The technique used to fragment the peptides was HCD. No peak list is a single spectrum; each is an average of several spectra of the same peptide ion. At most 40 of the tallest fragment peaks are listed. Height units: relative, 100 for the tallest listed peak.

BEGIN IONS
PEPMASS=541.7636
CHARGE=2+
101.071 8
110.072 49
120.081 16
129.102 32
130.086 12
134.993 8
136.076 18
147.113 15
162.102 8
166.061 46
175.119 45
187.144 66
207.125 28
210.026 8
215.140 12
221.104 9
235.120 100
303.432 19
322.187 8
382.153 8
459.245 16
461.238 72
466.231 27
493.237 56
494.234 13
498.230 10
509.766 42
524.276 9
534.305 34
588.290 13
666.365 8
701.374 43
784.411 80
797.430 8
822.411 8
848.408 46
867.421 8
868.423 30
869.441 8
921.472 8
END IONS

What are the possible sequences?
{"PHM[Oxidation]LEHFR": 0.99}

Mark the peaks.
175.119 [y1]; 322.187 [y2]; 459.245 [y3]; 588.290 [y4]; 701.374 [y5]; 848.408 [y6]; 493.237 [y7(2+)]; 235.120 [b2]; 382.153 [b3]; 784.411 [y6-64]; 921.472 [y7-64]; 461.238 [y7-64(2+)]; 207.125 [a2]; 509.766 [precursor-64(2+)]; 110.072 [imm H]; 120.081 [imm F]